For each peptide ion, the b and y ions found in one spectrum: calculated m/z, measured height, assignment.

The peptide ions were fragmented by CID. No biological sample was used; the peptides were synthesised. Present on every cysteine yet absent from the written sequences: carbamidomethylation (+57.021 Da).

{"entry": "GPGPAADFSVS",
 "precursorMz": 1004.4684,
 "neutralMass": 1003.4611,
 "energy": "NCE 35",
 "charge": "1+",
 "msms": [[380.193, 60, "b5"], [451.230, 110, "b6"], [566.257, 210, "b7"], [625.283, 20, "y6"], [696.320, 10, "y7"], [713.325, 270, "b8"], [793.373, 200, "y8"], [800.357, 380, "b9"], [850.394, 250, "y9"], [899.426, 1000, "b10"], [947.447, 50, "y10"]]}

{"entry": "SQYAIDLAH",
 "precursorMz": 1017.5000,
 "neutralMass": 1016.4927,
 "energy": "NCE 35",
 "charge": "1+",
 "msms": [[340.198, 80, "y3"], [379.161, 50, "b3"], [450.198, 100, "b4"], [455.225, 260, "y4"], [563.282, 180, "b5"], [568.309, 130, "y5"], [639.346, 120, "y6"], [678.309, 370, "b6"], [791.393, 300, "b7"], [802.409, 320, "y7"], [862.430, 1000, "b8"]]}

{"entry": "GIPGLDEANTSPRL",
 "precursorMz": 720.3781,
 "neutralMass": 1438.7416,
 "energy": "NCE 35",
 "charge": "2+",
 "msms": [[385.256, 30, "y3"], [472.288, 30, "y4"], [573.336, 10, "y5"], [635.325, 1000, "y12 2+"], [687.378, 20, "y6"], [887.458, 10, "y8"], [968.468, 20, "b10"], [1002.485, 20, "y9"], [1055.500, 20, "b11"], [1269.643, 10, "y12"]]}

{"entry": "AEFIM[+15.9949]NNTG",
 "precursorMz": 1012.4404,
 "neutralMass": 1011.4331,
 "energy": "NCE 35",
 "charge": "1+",
 "msms": [[348.155, 58, "b3"], [405.173, 29, "y4"], [461.239, 72, "b4"], [552.208, 435, "y5"], [608.275, 478, "b5"], [665.292, 261, "y6"], [722.318, 348, "b6"], [812.361, 377, "y7"], [836.361, 609, "b7"], [937.408, 1000, "b8"]]}

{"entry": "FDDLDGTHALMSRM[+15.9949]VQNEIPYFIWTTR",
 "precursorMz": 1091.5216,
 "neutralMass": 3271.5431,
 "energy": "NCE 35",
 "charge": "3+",
 "msms": [[378.130, 43, "b3"], [542.285, 64, "y8 2+"], [563.294, 64, "y4"], [598.827, 21, "y9 2+"], [606.241, 64, "b5"], [663.262, 21, "b6"], [676.378, 21, "y5"], [730.335, 43, "b13 2+"], [784.399, 43, "y12 2+"], [803.853, 43, "b14 2+"], [823.446, 85, "y6"], [853.387, 128, "b15 2+"], [901.369, 128, "b8"], [907.451, 85, "y14 2+"], [917.417, 149, "b16 2+"], [972.406, 170, "b9"], [974.438, 106, "b17 2+"], [985.501, 64, "y15 2+"], [986.509, 128, "y7"], [1029.017, 277, "y16 2+"], [1038.959, 575, "b18 2+"], [1083.562, 1000, "y8"], [1085.490, 106, "b10"], [1095.501, 21, "b19 2+"], [1144.028, 21, "b20 2+"], [1151.080, 234, "y18 2+"], [1186.598, 319, "y19 2+"], [1196.646, 192, "y9"], [1216.530, 128, "b11"], [1225.559, 85, "b21 2+"], [1255.128, 277, "y20 2+"], [1299.094, 64, "b22 2+"], [1303.562, 64, "b12"], [1305.651, 43, "y21 2+"], [1325.689, 170, "y10"], [1334.162, 426, "y22 2+"], [1355.636, 85, "b23 2+"], [1391.676, 234, "y23 2+"], [1439.732, 106, "y11"], [1448.675, 128, "b24 2+"], [1499.199, 21, "b25 2+"], [1505.731, 64, "y25 2+"], [1549.723, 64, "b26 2+"], [1567.790, 85, "y12"], [1666.859, 21, "y13"]]}

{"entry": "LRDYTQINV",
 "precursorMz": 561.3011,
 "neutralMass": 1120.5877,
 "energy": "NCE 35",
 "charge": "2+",
 "msms": [[232.129, 330, "y2"], [270.192, 30, "b2"], [345.213, 160, "y3"], [385.219, 10, "b3"], [389.198, 30, "b6 2+"], [445.740, 200, "b7 2+"], [473.272, 70, "y4"], [502.762, 1000, "b8 2+"], [504.759, 20, "y8 2+"], [548.283, 50, "b4"], [574.320, 20, "y5"], [649.330, 100, "b5"], [777.389, 330, "b6"], [852.410, 30, "y7"], [890.473, 900, "b7"], [1004.516, 70, "b8"]]}

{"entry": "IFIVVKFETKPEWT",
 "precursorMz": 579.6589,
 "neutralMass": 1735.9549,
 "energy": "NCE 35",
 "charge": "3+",
 "msms": [[261.160, 120, "b2"], [374.244, 30, "b3"], [473.312, 20, "b4"], [519.251, 10, "y8 2+"], [632.832, 40, "y10 2+"], [682.366, 110, "y11 2+"], [738.909, 1000, "y12 2+"], [761.383, 10, "y6"], [809.456, 40, "b13 2+"], [812.443, 50, "y13 2+"]]}